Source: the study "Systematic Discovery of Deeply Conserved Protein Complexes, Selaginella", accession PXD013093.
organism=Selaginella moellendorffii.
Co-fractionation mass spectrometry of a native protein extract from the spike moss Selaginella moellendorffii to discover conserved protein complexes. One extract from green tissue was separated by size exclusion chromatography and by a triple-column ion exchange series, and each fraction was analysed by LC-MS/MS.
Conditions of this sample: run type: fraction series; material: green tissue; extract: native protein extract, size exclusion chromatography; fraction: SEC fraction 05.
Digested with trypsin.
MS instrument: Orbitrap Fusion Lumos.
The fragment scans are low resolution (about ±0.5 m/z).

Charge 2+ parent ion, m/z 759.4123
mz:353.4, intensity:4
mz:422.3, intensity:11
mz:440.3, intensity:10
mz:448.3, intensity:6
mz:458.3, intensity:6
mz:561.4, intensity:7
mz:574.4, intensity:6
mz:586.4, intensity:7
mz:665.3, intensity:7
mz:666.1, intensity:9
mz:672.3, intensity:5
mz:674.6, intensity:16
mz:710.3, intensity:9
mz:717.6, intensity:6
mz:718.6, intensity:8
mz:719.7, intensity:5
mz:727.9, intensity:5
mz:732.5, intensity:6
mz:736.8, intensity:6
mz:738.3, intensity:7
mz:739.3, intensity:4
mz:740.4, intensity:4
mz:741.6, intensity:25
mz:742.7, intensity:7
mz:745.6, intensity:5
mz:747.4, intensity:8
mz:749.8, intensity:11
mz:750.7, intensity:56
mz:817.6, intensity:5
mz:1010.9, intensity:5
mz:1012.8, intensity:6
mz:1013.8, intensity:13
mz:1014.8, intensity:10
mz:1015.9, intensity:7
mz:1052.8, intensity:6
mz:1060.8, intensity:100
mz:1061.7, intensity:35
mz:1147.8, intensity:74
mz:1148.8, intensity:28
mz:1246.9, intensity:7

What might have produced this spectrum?
VATVSPSDTVLTATR (0.99)

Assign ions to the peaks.
y4 at 448.3 | y5 at 561.4 | y10 at 1060.8 | y11 at 1147.8 | y11++ at 574.4 | y12 at 1246.9 | y13++ at 674.6 | y14++ at 710.3 | b5 at 458.3 | b4-H2O at 353.4 | b5-H2O at 440.3 | b11-H2O at 1052.8 | p-H2O++ at 750.7 | y10 13C at 1061.7 | y11 13C at 1148.8